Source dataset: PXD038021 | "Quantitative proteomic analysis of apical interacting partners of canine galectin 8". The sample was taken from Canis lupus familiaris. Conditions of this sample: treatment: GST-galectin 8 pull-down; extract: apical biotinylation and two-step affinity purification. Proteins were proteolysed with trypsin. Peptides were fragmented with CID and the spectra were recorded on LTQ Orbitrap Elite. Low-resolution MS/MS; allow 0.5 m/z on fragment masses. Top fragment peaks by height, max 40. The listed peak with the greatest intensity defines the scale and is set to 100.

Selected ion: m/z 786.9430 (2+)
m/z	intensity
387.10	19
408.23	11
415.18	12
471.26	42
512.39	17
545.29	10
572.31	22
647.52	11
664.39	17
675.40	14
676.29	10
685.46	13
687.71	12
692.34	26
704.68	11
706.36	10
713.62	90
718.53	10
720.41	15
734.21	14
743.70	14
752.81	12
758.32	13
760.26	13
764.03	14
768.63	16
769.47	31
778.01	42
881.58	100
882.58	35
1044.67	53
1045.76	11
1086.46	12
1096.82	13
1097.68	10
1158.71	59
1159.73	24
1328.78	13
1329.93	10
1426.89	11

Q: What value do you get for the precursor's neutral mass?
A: The neutral mass is 1571.871 Da, from (m/z − 1.00728) × 2.

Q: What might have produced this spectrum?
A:
#1 FPGINYPVLTPNIK: 95%
#2 FPGINYPVLTPNLK: 5%

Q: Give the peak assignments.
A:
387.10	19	?
408.23	11	?
415.18	12	b(4)+
471.26	42	y(4)+
512.39	17	b(5)-NH3+
545.29	10	?
572.31	22	y(5)+
647.52	11	?
664.39	17	a(6)+
675.40	14	b(6)-NH3+
676.29	10	?
685.46	13	y(6)+
687.71	12	?
692.34	26	b(6)+
704.68	11	?
706.36	10	?
713.62	90	y(13)++
718.53	10	?
720.41	15	?
734.21	14	?
743.70	14	?
752.81	12	?
758.32	13	?
760.26	13	?
764.03	14	?
768.63	16	?
769.47	31	?
778.01	42	parent-H2O++
881.58	100	y(8)+
882.58	35	y(8)+ isotope
1044.67	53	y(9)+
1045.76	11	y(9)+ isotope
1086.46	12	?
1096.82	13	?
1097.68	10	?
1158.71	59	y(10)+
1159.73	24	y(10)+ isotope
1328.78	13	y(12)+
1329.93	10	y(12)+ isotope
1426.89	11	b(13)+

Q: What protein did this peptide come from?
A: Hydroxymethylglutaryl-CoA lyase, mitochondrial (HMGCL, A0A8C0LXZ1), residues 98 to 111.

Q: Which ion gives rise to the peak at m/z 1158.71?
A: Ion: y(10)+. m/z: 1158.71. Corresponds to the last 10 residues (NYPVLTPNIK), charge 1+.

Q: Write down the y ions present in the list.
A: y4, y5, y6, y8, y9, y10, y12 and y13.

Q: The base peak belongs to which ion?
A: m/z 881.58 represents y(8)+, namely the last 8 residues (PVLTPNIK), charge 1+.